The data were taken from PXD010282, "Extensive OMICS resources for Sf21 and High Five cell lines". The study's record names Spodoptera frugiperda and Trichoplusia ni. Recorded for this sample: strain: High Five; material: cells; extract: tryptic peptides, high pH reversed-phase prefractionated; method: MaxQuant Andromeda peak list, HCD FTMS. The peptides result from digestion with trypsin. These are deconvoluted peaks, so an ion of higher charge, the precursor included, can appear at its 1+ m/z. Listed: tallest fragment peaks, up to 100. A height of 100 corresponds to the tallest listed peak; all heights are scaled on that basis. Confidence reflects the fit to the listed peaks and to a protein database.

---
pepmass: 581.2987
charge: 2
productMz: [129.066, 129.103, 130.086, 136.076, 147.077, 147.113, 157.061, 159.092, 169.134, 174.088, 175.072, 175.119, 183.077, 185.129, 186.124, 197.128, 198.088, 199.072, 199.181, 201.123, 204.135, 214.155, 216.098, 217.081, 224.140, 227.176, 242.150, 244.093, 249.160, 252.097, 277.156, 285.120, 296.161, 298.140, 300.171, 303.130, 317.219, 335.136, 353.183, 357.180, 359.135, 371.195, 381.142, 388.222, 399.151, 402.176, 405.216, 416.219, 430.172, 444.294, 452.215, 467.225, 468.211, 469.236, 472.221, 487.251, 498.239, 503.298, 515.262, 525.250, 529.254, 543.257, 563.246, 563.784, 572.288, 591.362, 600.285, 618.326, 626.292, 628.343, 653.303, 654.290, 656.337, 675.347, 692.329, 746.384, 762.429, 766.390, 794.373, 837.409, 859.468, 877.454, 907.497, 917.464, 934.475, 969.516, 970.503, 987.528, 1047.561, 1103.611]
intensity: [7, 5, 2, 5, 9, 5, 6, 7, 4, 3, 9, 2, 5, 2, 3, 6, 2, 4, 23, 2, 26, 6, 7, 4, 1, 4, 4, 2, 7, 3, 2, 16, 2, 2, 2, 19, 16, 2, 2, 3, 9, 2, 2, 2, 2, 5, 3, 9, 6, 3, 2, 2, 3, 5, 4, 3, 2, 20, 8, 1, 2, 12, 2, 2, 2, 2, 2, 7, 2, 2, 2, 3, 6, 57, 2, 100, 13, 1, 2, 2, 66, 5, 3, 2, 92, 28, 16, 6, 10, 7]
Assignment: SSQLAGDWLGK (confident, 99%)
Molecular formula: C51H80N14O17 | Mass error: +0.2 ppm | Backbone bonds with an ion: 9 of 10 | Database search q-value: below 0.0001 | Taxon: Trichoplusia ni | Observed mass: 1160.583 Da | Order not fixed by the main ion series: none
Annotation:
129.066 → int AG
129.103 → y1-H2O
130.086 → y1-NH3
147.077 → a2
147.113 → y1
157.061 → b2-H2O
159.092 → imm(W)
175.072 → b2
185.129 → int LA
186.124 → y2-H2O
198.088 → int SQ-H2O
204.135 → y2
214.155 → int QL-CO
216.098 → int SQ
242.150 → int QL
244.093 → int AGD
285.120 → b3-H2O
300.171 → int WL
303.130 → b3
317.219 → y3
357.180 → int LAGD
359.135 → int GDW
388.222 → a4
416.219 → b4
430.172 → int AGDW
472.221 → int GDWL
487.251 → b5
503.298 → y4
618.326 → y5
675.347 → y6
746.384 → y7
859.468 → y8
969.516 → y9-H2O
970.503 → y9-NH3
987.528 → y9